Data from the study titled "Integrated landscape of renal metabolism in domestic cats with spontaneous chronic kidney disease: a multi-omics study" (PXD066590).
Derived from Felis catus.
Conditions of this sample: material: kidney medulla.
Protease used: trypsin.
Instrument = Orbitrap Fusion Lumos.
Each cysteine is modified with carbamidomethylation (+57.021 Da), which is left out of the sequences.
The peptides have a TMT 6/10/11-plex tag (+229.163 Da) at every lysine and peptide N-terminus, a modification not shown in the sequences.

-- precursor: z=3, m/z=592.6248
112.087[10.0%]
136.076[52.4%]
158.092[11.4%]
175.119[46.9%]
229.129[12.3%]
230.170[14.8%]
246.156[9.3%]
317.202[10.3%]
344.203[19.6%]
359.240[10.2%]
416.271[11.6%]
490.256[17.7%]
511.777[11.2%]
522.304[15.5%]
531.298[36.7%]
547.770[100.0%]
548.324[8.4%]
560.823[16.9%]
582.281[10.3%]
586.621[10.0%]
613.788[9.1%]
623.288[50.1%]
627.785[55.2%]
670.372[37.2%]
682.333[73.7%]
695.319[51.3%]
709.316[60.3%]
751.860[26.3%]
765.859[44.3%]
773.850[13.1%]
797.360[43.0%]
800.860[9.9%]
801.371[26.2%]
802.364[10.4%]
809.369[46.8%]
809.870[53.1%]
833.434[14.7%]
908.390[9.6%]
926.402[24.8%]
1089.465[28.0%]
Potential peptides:
1. SVDRYEDCYLAR (99%)
Modified residues: only the fixed ones; Mass error: +0.8 ppm; Explained intensity: 76%; From protein: Serotransferrin (TF, A0ABI7XZV6); Location: 258-269; Species: Felis catus; Observed mass: 1774.853 Da
What each peak is:
112.087[10.0%] imm. R-17
136.076[52.4%] imm. Y
158.092[11.4%] y1-17
175.119[46.9%] y1
229.129[12.3%] y2-17
230.170[14.8%] whole tag
246.156[9.3%] y2
317.202[10.3%] b1
344.203[19.6%] b4^2
359.240[10.2%] y3
416.271[11.6%] b2
490.256[17.7%] b6^2
511.777[11.2%] unknown
522.304[15.5%] y4
531.298[36.7%] b3
547.770[100.0%] b7^2
548.324[8.4%] unknown
560.823[16.9%] unknown
582.281[10.3%] unknown
586.621[10.0%] p-18^3
613.788[9.1%] unknown
623.288[50.1%] y9^2
627.785[55.2%] b8^2
670.372[37.2%] b4-17
682.333[73.7%] y5
695.319[51.3%] unknown
709.316[60.3%] b9^2
751.860[26.3%] unknown
765.859[44.3%] b10^2
773.850[13.1%] unknown
797.360[43.0%] y6
800.860[9.9%] unknown
801.371[26.2%] b11^2
802.364[10.4%] unknown
809.369[46.8%] unknown
809.870[53.1%] unknown
833.434[14.7%] b5-17
908.390[9.6%] y7-18
926.402[24.8%] y7
1089.465[28.0%] y8